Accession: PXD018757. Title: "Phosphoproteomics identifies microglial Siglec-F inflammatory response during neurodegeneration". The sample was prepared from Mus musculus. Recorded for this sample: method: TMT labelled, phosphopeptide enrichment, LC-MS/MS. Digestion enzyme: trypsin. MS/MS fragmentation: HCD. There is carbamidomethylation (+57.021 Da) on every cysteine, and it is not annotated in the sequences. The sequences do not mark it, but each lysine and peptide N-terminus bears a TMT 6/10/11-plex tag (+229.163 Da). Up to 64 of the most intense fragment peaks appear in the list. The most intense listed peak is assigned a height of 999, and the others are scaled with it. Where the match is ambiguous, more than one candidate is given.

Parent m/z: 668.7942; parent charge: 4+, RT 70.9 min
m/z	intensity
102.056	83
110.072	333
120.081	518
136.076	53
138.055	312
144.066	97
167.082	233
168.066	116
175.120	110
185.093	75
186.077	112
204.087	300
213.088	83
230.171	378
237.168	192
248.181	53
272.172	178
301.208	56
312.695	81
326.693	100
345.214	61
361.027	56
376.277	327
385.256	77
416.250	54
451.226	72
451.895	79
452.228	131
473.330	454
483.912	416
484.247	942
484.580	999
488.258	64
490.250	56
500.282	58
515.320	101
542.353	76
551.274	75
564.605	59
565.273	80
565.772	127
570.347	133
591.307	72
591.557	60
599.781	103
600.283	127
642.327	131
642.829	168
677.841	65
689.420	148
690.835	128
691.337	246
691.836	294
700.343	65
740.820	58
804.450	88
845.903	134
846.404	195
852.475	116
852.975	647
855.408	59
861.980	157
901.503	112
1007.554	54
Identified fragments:
| m/z | ion |
|---|---|
| 376.277 | y1 +K |
| 473.330 | y2 +P |
| 237.168 | y2(2+) |
| 488.258 | b2 +EE |
| 451.226 | b5(2+) +CPR |
| 565.273 | b7(2+) +PM |
| 542.353 | y3-H3PO4 |
| 689.420 | y4-H3PO4 |
| 345.214 | y4-H3PO4(2+) |
| 804.450 | y5-H3PO4 |
| 901.503 | y6-H3PO4 |
| 599.781 | b8-H3PO4(2+) |
| 102.056 | E immonium |
| 120.081 | F immonium |
| 230.171 | whole tag |
| 600.283 | b8-H3PO4(2+) M+1 |
Sequence: EECPRPMS(ph)IS(ph)PPDFS(ph)PK, 98%
Modifications: phosphorylation on S8, phosphorylation on S10 and phosphorylation on S15
Error: +7.7 ppm
Intensity explained: 26%
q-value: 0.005
Protein match: Microtubule-associated protein 1B (Map1b, P14873)
Residues: 1607-1623
Observed mass: 2671.148 Da
Stretches of unproven order: E1-E2, C3-R5, P6-M7, S8-S15